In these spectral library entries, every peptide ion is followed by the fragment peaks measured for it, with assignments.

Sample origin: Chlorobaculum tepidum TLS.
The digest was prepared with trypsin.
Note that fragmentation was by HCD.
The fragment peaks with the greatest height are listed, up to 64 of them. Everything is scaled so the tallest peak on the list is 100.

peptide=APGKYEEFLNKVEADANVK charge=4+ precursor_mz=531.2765
185.055	16	?
185.092	11	?
186.123	35	int(GK)
201.123	29	?
203.066	13	?
209.092	11	?
211.144	12	?
217.081	16	?
226.118	31	b3
228.133	11	int(LN)
233.164	12	?
237.091	11	?
243.145	28	int(NK)
245.128	11	?
246.181	21	y2
253.503	11	?
283.177	18	int(PGK)
294.180	11	?
300.156	42	int(VEA)
301.114	10	int(DAN)
360.904	11	?
365.181	13	?
407.167	11	?
412.203	17	?
431.261	39	y4
509.013	20	?
513.517	25	y18++++
513.768	42	y18++++ iso1
522.795	14	?
535.780	12	y10-NH3++
544.290	12	y10++
546.289	24	y5
575.282	13	b10++
600.838	13	y11++
601.335	15	y11++ iso1
603.808	10	?
604.310	11	?
617.326	35	y6
652.335	14	?
665.860	12	y12-NH3++
674.866	18	?
678.679	12	?
680.408	11	?
684.347	15	y18+++
685.022	31	?
696.857	18	?
704.326	17	int(PGKYEE)
707.410	11	?
728.354	19	y7-H2O
746.371	100	y7
803.402	14	y14++
823.511	18	?
832.412	12	?
845.436	56	y8
851.392	20	?
884.942	18	y15++
885.444	25	y15++ iso1
964.485	13	?
1078.515	13	?
1087.573	19	y10
1339.619	11	?
1367.447	11	?
1397.691	10	?
1635.894	11	?
Probability: 0.99

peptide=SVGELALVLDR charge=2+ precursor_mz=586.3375
183.149	5	?
185.092	6	?
185.128	5	int(LA)
185.165	6	?
186.124	9	?
187.071	9	int(GE)
187.107	23	b2
199.108	7	?
199.180	10	?
201.123	11	int(LD-CO)
211.144	4	?
214.119	4	?
215.139	5	int(EL-CO)
216.097	5	?
226.118	4	b3-H2O
227.102	6	?
227.175	6	?
229.118	8	int(LD)
235.119	5	?
243.134	8	int(EL)
244.128	10	b3
251.150	4	?
253.094	5	?
255.144	4	?
258.144	4	?
267.109	4	?
286.139	5	int(VGE)
300.155	11	int(GEL)
343.197	4	?
355.161	4	b4-H2O
357.250	8	?
371.193	4	int(GELA)
373.220	4	?
403.229	8	y3
470.336	5	?
473.789	19	?
477.242	7	?
484.277	10	y9-H2O++
502.299	15	y4
521.270	4	?
552.278	6	?
568.236	5	?
590.328	13	?
603.274	6	?
605.264	4	?
615.383	27	y5
665.361	7	?
686.419	40	y6
739.870	7	?
766.331	6	?
767.337	6	?
794.406	12	?
799.504	33	y7
831.134	4	?
845.470	7	?
865.442	16	?
870.488	5	?
928.548	7	y8
946.569	10	?
985.452	6	?
985.567	100	y9
1002.502	5	?
1002.623	5	?
1147.565	4	?
Probability: 0.99

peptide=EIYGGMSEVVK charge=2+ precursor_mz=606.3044
183.149	6	?
197.128	18	?
199.180	6	?
207.113	3	?
211.144	4	?
215.139	79	a2
217.082	3	?
221.092	8	?
225.123	7	b2-H2O
227.175	3	?
229.118	3	?
233.132	100	?
243.134	12	b2
246.181	8	y2
260.197	5	?
261.127	26	?
271.144	6	?
278.113	7	int(YGG)
316.150	4	int(SEV)
326.188	3	?
332.161	4	?
339.239	3	?
342.141	3	?
344.197	8	?
345.249	8	y3
357.250	29	?
363.167	3	?
388.187	5	b3-H2O
408.195	14	?
442.171	3	?
444.156	3	?
444.281	9	?
445.207	3	b4-H2O
447.191	3	int(MSEV)
466.730	4	?
485.237	3	y9++
498.728	6	?
502.230	5	b5-H2O
508.289	5	?
531.315	5	?
537.286	8	?
542.349	22	?
543.220	4	?
561.232	4	?
561.324	13	y5
573.809	3	?
588.335	19	?
625.230	3	?
660.305	3	?
692.366	7	y6
699.371	8	?
716.393	6	?
724.295	6	?
749.386	20	y7
803.426	42	?
806.407	55	y8
823.370	3	?
932.468	4	?
950.494	56	?
969.471	44	y9
984.516	4	?
1063.580	5	?
1073.561	7	?
1074.565	7	?
Probability: 0.99